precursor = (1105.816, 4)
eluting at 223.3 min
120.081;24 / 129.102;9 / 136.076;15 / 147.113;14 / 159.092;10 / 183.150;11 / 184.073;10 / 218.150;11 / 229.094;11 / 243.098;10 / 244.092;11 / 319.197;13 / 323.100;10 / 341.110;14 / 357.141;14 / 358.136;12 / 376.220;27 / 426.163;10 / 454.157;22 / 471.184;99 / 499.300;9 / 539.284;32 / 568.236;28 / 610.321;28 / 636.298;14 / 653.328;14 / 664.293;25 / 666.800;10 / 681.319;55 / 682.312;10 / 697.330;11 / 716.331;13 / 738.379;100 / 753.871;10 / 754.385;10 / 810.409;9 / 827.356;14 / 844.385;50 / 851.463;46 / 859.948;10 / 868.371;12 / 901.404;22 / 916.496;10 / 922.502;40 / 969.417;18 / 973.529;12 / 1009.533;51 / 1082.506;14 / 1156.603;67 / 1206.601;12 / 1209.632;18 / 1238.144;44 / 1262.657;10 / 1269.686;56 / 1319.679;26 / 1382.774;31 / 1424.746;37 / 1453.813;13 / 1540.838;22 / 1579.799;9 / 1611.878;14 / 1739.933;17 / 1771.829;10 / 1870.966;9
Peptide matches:
1. ITGSETVDSFLNEIIVIIINDYVTPWYEILTNDDEFTK (60%)
2. anything else (40%)
Neutral mass: 4419.235 Da
Ions assigned:
147.113  y1
868.371  y7
969.417  y8
1082.506  y9
129.102  y1-18
120.081  immonium F
136.076  immonium Y
159.092  immonium W

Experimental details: The sample comes from Bombyx mori. Silkworm proteins, HILIC-enriched and trypsin-digested in solution (or gel bands in-gel digested), run on an Ultimate 3000 nano-HPLC with PepMap precolumn and a Q Exactive HF by LC-MS/MS. Recorded for this sample: extract: HILIC glycopeptide enrichment, trypsin in-solution digest. Cleaved with trypsin. The measurements used Q Exactive HF as the mass spectrometer and HCD for fragmentation.